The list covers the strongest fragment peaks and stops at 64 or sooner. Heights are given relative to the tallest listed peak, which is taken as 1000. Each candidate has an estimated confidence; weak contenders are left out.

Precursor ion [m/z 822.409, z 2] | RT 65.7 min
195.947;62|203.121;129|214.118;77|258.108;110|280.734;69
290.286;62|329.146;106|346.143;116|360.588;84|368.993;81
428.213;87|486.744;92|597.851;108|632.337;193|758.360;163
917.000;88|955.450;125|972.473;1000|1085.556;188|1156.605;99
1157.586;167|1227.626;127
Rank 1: VMDAAALPQDKEAER (good, 90%)
Modified residues: none
Formula: C68H114N20O25S
Theoretical neutral mass: 1642.7985 Da
Cleavages seen: 6 of 14
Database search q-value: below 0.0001
From protein: Helicase HerA central domain-containing protein (CT1915, Q8KB74)
Observed mass: 1642.803 Da
Marked peaks: y5 at 632.337, y8 at 972.473, y8^2 at 486.744, y9 at 1085.556, y10 at 1156.605, y11 at 1227.626, b3 at 346.143, y8-NH3 at 955.450, a2 at 203.121, internal AAA at 214.118, internal DAA at 258.108, internal DAAA at 329.146

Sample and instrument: The sample under study is from Chlorobaculum tepidum TLS. Conditions of this sample: material: whole cell lysate; time: 20 hours post incubation. Protease used: trypsin. Fragment ions were generated by HCD.